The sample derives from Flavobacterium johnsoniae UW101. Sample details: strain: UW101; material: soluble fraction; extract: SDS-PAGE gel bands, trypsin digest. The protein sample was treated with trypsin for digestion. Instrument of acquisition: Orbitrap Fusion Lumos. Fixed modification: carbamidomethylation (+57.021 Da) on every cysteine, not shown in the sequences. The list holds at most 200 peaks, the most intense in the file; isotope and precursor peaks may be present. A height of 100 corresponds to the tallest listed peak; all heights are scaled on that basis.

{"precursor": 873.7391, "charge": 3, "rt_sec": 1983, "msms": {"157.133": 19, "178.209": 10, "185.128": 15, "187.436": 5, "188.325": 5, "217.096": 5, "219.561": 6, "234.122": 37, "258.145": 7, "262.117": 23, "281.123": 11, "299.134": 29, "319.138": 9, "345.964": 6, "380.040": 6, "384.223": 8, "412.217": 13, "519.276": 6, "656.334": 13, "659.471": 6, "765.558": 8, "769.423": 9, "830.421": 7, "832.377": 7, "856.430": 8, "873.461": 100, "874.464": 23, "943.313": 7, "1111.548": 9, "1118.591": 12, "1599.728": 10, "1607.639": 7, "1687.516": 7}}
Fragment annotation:
  234.122 a2
  258.145 y2-H2O
  262.117 b2
  281.123 int. NPS-H2O
  299.134 int. NPS
  319.138 b3
  412.217 int. PSNI
  519.276 y4
  656.334 y5
  769.423 y6
Leading candidate: NFGNPSNIIGTDDMM(ox)LNLHKDEK (confidence 0.35) or NFGNPSNIIGTDDM(ox)MLNLHKDEK (confidence 0.25) or anything else (confidence 0.40)
These differ only in where the modification sits.